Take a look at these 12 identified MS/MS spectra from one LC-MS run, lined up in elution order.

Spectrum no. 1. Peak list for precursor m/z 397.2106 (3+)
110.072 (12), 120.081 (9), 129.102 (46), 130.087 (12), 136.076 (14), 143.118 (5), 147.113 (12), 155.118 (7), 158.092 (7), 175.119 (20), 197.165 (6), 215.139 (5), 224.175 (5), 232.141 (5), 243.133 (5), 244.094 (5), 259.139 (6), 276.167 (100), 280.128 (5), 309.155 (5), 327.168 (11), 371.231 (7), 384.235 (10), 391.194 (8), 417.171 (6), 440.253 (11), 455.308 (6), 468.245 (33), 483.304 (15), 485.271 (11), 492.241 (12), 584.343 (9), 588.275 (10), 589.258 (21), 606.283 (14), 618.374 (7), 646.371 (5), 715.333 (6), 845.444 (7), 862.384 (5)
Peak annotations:
175.119	y1
276.167	y2
391.194	y3
492.241	y4
606.283	y5
371.231	b3
485.271	b4
584.343	b5
158.092	y1-NH3
259.139	y2-NH3
588.275	y5-H2O
589.258	y5-NH3
224.175	b2-H2O
468.245	b4-NH3
215.139	internal-IE-CO
243.133	internal-IE
244.094	internal-EN
Assignment: KIENVNTDTR, probability 0.99
Intensity explained: 55%
Observed mass: 1188.610 Da
Order not shown by the fragments: K1-E3

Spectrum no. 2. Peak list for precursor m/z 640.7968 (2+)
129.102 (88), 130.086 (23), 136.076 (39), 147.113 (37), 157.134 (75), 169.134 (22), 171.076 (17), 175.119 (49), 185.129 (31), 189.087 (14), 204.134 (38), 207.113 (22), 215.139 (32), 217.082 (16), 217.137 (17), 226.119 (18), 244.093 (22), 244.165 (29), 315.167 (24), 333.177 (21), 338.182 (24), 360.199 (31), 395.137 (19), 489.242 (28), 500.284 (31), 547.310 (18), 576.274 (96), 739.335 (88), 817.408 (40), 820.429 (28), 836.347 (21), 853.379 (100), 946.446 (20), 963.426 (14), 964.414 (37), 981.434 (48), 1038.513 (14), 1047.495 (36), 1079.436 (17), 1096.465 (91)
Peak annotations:
175.119	y1
360.199	y3
489.242	y4
576.274	y5
739.335	y6
853.379	y7
981.434	y8
1096.465	y9
185.129	b2
836.347	y7-NH3
963.426	y8-H2O
964.414	y8-NH3
1079.436	y9-NH3
157.134	a2
189.087	internal-SE-CO
217.082	internal-SE
244.093	internal-DQ
136.076	Imm-Y
Assignment: ALDQNYSEANR, probability 0.99
Intensity explained: 57%
Observed mass: 1279.579 Da
Order not shown by the fragments: A1-L2, A9-N10
Likely also present: AYTESTEPVER, charge 2, m/z 641.30; its peaks: y4 500.284, y7 817.408, y8 946.446, y9 1047.495

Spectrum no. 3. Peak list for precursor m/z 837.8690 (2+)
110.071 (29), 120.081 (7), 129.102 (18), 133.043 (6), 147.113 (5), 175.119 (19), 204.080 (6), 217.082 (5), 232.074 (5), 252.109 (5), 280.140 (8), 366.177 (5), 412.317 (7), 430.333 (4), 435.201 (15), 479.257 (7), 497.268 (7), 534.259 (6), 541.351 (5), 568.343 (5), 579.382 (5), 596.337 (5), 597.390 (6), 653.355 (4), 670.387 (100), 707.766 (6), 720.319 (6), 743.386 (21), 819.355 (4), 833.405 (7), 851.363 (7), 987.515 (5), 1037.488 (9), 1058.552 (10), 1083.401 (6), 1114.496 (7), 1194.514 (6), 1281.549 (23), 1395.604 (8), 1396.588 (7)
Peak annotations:
175.119	y1
435.201	y3
851.363	y7
1194.514	y11
1281.549	y12
1395.604	y13
280.140	b3
110.071	Imm-H
Assignment: AAHNSGANTMGLDMER, probability 0.90
Intensity explained: 27%
Observed mass: 1673.723 Da
Order not shown by the fragments: A1-H3, G6-T9, M10-D13, M14-E15

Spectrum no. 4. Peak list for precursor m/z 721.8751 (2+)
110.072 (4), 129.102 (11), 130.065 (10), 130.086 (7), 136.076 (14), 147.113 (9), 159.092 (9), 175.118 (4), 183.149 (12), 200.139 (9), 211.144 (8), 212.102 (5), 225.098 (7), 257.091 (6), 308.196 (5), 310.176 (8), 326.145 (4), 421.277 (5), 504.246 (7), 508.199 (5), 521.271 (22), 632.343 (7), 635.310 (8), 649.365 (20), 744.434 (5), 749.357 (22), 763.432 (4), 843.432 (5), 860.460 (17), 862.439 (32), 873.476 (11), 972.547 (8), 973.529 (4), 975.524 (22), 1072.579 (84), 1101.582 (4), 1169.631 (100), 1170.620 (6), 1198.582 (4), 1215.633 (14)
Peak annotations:
147.113	y1
310.176	y2
521.271	y4
635.310	y5
749.357	y6
862.439	y7
975.524	y8
1072.579	y9
1169.631	y10
129.102	y1-H2O
130.086	y1-NH3
504.246	y4-NH3
183.149	internal-PL-CO
211.144	internal-PL
212.102	internal-NP
308.196	internal-PPL
326.145	internal-NNP
421.277	internal-PPLI
649.365	internal-PPLINN
136.076	Imm-Y
159.092	Imm-W
Assignment: WSPPLINNPNYK, probability 0.99
Intensity explained: 76%
Observed mass: 1441.736 Da
Order not shown by the fragments: W1-S2, P9-N10

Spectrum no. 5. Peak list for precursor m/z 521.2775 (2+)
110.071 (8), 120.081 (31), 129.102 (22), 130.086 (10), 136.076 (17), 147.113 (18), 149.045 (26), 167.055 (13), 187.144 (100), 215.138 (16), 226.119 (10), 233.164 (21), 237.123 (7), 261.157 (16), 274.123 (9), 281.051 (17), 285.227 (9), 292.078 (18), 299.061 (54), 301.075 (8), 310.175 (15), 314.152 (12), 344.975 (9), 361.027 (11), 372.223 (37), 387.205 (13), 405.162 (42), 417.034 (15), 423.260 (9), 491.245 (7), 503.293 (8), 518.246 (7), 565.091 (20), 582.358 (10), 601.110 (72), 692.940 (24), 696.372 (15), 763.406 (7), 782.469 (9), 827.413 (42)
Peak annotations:
147.113	y1
310.175	y2
423.260	y3
696.372	y5
827.413	y6
215.138	b2
129.102	y1-H2O
130.086	y1-NH3
187.144	a2
387.205	internal-C(+57.02)LL
405.162	internal-LMC(+57.02)
518.246	internal-LMC(+57.02)L
136.076	Imm-Y
Assignment: TLMC(+57.02)LLYK, probability 0.99
Intensity explained: 40%
Observed mass: 1040.540 Da
Order not shown by the fragments: T1-L2, C4-L5

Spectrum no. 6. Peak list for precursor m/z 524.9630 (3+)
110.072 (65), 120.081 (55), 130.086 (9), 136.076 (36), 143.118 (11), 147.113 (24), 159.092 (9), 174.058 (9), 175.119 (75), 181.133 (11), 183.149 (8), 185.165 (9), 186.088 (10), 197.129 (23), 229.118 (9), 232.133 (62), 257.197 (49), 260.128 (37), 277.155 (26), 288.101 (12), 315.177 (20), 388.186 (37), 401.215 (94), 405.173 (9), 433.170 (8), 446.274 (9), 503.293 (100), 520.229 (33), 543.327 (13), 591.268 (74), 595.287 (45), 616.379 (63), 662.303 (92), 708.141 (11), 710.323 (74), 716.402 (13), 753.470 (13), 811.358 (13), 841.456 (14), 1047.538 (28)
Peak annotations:
175.119	y1
446.274	y4
503.293	y5
616.379	y6
315.177	y3-H2O
1047.538	y10-NH3
185.165	a2
433.170	internal-PDGY
136.076	Imm-Y
Assignment: IVQAPDGYIIGITGR, probability 0.90
Intensity explained: 27%
Observed mass: 1571.867 Da
Order not shown by the fragments: I1-I9, I12-G14

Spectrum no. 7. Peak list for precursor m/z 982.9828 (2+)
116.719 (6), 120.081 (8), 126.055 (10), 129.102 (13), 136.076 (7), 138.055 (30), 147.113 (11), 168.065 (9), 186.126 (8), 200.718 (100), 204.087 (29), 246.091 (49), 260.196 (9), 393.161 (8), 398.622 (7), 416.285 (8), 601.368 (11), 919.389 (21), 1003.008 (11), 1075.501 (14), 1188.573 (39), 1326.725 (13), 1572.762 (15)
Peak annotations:
147.113	y1
260.196	y2
416.285	y4
601.368	y6
1075.501	y10
246.091	b2
393.161	b3
129.102	y1-H2O
120.081	Imm-F
Assignment: MNFPTSVLC(+57.02)NEAGQGVLK, probability 0.90
Intensity explained: 30%
Observed mass: 1963.951 Da
Order not shown by the fragments: M1-N2, P4-L8, C9-A12, G13-Q14, G15-V16

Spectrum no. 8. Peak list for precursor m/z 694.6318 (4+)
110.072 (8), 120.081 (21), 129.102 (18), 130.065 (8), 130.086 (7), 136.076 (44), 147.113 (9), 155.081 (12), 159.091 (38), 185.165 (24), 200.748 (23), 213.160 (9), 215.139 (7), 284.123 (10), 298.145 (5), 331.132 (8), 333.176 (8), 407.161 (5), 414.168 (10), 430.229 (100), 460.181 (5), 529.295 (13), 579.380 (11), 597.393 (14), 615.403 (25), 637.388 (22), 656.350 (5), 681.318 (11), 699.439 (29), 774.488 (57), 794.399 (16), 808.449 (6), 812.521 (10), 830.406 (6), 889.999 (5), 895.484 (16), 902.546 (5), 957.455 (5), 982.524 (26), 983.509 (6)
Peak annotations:
147.113	y1
333.176	y3
430.229	y4
529.295	y5
213.160	b2
656.350	b6
889.999	b16++
129.102	y1-H2O
130.086	y1-NH3
185.165	a2
284.123	internal-PGE
159.091	Imm-W
Assignment: VIDSLQLVDKRPEIATPANWVPGEK, probability 0.90
Intensity explained: 37%
Observed mass: 2774.498 Da
Order not shown by the fragments: V1-I2, D3-Q6, L7-T16, P17-W20, G23-E24

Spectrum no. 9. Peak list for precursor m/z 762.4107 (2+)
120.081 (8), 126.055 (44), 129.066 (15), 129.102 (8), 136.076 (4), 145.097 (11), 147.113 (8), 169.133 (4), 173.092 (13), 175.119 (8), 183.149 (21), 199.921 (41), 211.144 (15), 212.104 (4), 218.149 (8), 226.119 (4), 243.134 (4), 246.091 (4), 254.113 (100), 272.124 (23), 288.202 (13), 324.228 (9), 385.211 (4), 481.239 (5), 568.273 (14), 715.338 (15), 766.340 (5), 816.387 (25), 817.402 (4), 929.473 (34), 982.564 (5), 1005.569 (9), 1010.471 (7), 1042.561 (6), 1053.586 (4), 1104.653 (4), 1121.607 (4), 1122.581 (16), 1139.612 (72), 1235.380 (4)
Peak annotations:
147.113	y1
481.239	y4
568.273	y5
715.338	y6
816.387	y7
929.473	y8
1042.561	y9
1139.612	y10
272.124	b2
385.211	b3
129.102	y1-H2O
1121.607	y10-H2O
1122.581	y10-NH3
254.113	b2-H2O
183.149	internal-IP-CO
211.144	internal-IP
324.228	internal-IPI
120.081	Imm-F
136.076	Imm-Y
Assignment: (+42.01)-TQIPILTFSNGYK, probability 0.99
Intensity explained: 65%
Observed mass: 1522.807 Da
Order not shown by the fragments: T1-Q2, N10-Y12

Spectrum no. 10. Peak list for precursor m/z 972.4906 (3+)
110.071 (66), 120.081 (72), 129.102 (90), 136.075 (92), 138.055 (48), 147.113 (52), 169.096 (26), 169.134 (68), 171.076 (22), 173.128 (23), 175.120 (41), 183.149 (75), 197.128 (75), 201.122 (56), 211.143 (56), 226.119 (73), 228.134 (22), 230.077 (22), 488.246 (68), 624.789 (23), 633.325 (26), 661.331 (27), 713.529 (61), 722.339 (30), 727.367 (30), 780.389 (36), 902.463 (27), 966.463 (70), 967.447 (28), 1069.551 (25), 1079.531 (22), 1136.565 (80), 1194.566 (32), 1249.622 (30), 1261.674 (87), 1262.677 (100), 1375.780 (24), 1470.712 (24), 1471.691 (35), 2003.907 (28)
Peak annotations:
175.120	y1
633.325	y6
780.389	y7
966.463	y9
1079.531	y10
1136.565	y11
201.122	b2
1470.712	b13
1249.622	b23++
173.128	a2
110.071	Imm-H
120.081	Imm-F
136.075	Imm-Y
Assignment: SLAADDLQNHEYLPVLGLDAFSQAATR, probability 0.90
Intensity explained: 34%
Observed mass: 2914.450 Da
Order not shown by the fragments: S1-L2, A3-L13, P14-L16, D19-A20, S22-Q23, A24-T26

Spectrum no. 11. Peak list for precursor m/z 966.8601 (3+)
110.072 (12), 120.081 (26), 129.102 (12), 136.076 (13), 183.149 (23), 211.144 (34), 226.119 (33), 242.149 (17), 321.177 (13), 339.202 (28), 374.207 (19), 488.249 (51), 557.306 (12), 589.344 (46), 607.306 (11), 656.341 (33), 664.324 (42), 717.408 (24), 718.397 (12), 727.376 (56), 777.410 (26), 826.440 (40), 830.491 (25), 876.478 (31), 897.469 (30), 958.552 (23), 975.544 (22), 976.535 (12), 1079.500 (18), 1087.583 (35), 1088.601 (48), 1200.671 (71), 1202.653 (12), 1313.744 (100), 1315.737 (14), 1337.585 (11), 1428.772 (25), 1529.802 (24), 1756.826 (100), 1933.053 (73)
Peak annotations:
607.306	y6
664.324	y7
777.410	y8
876.478	y9
975.544	y10
1313.744	y13
242.149	b2
129.102	y1-H2O
488.249	y5-H2O
339.202	internal-QLP
120.081	Imm-F
Assignment: LQDVFNTVGADAIQLPQIVVLGTQSSGK, probability 0.90
Intensity explained: 29%
Observed mass: 2897.558 Da
Order not shown by the fragments: L1-Q2, D3-L15, P16-I18, T23-K28

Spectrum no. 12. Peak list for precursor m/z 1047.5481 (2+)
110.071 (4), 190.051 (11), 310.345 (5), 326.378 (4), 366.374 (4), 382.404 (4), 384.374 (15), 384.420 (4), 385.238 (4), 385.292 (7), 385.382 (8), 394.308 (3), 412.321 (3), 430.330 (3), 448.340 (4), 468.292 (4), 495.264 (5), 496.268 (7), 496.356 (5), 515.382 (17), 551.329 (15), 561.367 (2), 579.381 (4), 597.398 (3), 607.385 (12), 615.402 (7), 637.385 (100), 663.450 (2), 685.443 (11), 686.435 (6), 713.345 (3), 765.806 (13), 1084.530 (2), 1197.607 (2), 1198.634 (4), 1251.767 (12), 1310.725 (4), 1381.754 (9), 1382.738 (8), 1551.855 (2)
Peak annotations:
468.292	y4
1084.530	y9
1197.607	y10
1310.725	y11
1381.754	y12
1551.855	y14
713.345	b8
110.071	Imm-H
Assignment: APGSTEGIAIIENIMEHIAK, probability 0.90
Intensity explained: 9%
Observed mass: 2093.082 Da
Order not shown by the fragments: A1-E6, G7-I8, E12-E16, H17-K20

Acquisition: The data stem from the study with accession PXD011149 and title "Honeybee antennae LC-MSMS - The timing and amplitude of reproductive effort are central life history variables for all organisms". The biological source of the sample is Apis mellifera. Nurse bee antennae homogenized in liquid nitrogen, urea/thiourea/CHAPS lysis, trypsin digestion, high pH reversed-phase fractionation into 7 fractions; nano-LC-MS/MS on Q Exactive HF with EASY-nLC 1200; label-free quantification in PEAKS. Proteins were cut into peptides with trypsin.